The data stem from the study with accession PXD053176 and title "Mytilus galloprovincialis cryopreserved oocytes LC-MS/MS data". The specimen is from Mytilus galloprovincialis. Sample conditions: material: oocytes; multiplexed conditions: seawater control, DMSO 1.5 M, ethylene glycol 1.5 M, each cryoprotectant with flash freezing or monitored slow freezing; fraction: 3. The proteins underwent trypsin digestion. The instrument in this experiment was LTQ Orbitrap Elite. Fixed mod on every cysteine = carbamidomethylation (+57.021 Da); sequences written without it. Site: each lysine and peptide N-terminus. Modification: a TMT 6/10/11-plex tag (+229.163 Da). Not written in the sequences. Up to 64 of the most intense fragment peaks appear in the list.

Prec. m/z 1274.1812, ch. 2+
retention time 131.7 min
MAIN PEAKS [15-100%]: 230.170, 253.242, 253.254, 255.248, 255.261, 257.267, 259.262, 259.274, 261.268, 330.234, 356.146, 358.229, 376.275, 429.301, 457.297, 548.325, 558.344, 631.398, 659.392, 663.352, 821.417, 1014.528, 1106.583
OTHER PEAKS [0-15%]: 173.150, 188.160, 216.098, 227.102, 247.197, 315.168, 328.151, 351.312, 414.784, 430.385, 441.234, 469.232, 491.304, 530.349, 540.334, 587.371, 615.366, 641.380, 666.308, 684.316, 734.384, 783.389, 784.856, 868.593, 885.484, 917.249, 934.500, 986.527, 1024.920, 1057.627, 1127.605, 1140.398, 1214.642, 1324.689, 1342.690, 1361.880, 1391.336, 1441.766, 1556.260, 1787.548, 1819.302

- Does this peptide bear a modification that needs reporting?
  Yes, this peptide has deamidation on N17.

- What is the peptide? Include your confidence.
  QVTTPEEISQVATISAN[Deamidated]GDK 99%

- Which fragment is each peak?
  y_1 = 376.275, y_2 = 491.304, y_3 = 548.325, y_4 = 663.352, y_5 = 734.384, y_6 = 821.417, y_7 = 934.500, y_9 = 1106.583, b_1 = 358.229, b_2 = 457.297, b_3 = 558.344, b_4 = 659.392, b_6 = 885.484, b_7 = 1014.528, b_8 = 1127.605, b_9 = 1214.642, b_10 = 1342.690, b_11 = 1441.766, b_3-H2O = 540.334, b_4-H2O = 641.380, b_10-H2O = 1324.689, a_1 = 330.234, a_2 = 429.301, a_3 = 530.349, a_4 = 631.398, a_7 = 986.527, internal SQ = 216.098, internal PE = 227.102, internal SQV = 315.168, internal TPE = 328.151, internal PEE = 356.146, internal PEEISQ = 684.316, whole tag = 230.170

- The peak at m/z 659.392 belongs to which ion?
  For m/z 659.392, the assignment is b_4: the first 4 residues (QVTT), charge 1+.

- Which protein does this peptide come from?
  Chaperonin GroEL (MGAL_10B065034, A0A8B6GSX9), residues 159 to 178.

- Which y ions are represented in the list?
  y1, y2, y3, y4, y5, y6, y7 and y9.

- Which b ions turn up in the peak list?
  b1, b2, b3, b4, b6, b7, b8, b9, b10 and b11.